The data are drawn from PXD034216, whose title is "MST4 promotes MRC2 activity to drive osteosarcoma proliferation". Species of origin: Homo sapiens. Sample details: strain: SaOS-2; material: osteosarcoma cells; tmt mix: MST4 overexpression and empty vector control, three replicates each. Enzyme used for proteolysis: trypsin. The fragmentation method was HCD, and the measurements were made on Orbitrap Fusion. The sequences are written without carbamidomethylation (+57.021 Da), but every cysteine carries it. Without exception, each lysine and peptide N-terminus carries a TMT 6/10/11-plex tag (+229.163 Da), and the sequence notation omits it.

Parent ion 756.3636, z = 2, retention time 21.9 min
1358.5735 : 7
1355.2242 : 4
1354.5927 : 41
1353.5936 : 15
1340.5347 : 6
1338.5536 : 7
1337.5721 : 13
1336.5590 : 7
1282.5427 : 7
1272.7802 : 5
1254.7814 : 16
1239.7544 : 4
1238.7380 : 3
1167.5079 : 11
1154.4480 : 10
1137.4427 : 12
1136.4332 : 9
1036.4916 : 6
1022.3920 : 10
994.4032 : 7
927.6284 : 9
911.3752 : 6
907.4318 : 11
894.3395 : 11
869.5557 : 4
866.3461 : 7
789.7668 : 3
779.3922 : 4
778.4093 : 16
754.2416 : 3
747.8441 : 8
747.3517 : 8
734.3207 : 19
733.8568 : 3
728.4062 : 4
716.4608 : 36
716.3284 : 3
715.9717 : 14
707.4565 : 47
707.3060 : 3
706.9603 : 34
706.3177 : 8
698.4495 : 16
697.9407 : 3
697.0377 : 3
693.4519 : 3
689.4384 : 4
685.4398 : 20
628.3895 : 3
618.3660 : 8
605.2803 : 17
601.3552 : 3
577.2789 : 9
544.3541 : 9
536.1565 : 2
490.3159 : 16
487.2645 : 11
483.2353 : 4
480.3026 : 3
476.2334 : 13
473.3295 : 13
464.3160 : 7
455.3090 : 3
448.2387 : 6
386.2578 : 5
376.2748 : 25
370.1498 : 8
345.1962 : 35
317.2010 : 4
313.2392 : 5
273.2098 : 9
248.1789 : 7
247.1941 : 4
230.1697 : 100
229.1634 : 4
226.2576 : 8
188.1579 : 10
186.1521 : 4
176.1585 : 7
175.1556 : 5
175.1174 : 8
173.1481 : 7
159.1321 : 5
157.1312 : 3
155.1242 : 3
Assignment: DMEECQNK (99%)
Mods: only the fixed ones; Theoretical neutral mass: 1510.7162 Da; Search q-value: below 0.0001; Protein: Centromere protein K (CENPK, Q9BS16); Residues: 34-41; Organism: Homo sapiens
Fragment ions: 230.1697: intact tag, 317.2010: a1, 345.1962: b1, 376.2748: y1, 448.2387: a2, 476.2334: b2, 490.3159: y2, 577.2789: a3, 601.3552: y3-NH3, 605.2803: b3, 618.3660: y3, 734.3207: b4, 747.3517: precursor-H2O 2+, 747.8441: precursor-NH3 2+, 778.4093: y4, 894.3395: b5, 1022.3920: b6, 1036.4916: y6, 1136.4332: b7, 1137.4427: b7 isotope